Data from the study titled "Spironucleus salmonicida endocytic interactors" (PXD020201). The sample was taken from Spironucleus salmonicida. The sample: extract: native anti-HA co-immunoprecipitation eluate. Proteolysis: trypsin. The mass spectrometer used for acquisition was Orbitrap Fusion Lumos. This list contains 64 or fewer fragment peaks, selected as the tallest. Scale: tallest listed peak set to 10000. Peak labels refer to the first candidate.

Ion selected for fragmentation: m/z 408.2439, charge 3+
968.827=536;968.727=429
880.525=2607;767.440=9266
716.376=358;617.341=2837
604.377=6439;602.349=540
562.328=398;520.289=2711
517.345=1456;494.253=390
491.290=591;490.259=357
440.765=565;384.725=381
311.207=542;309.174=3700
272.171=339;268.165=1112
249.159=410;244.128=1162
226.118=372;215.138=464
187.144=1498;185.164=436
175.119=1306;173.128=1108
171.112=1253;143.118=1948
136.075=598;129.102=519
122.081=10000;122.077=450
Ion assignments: Y immonium 136.075, a2 143.118, b2 171.112, y1 175.119, int(TL-CO) 187.144, int(TL) 215.138, int(AAT-H2O) 226.118, int(AAT) 244.128, y7++ 440.765, y8++ 491.290, y4 517.345, y10++ 562.328, y5 604.377, y6 767.440, y7 880.525
Candidates:
1. VAATLYSTLKR 0.99
PTMs: none | Monoisotopic mass: 1221.7081 Da | Mass error: +1.4 ppm | Share of listed intensity explained: 52% | Backbone bonds with an ion: 8 of 10 | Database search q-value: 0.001 | Measured neutral mass: 1221.710 Da | Residues the ladder does not order: T8-K10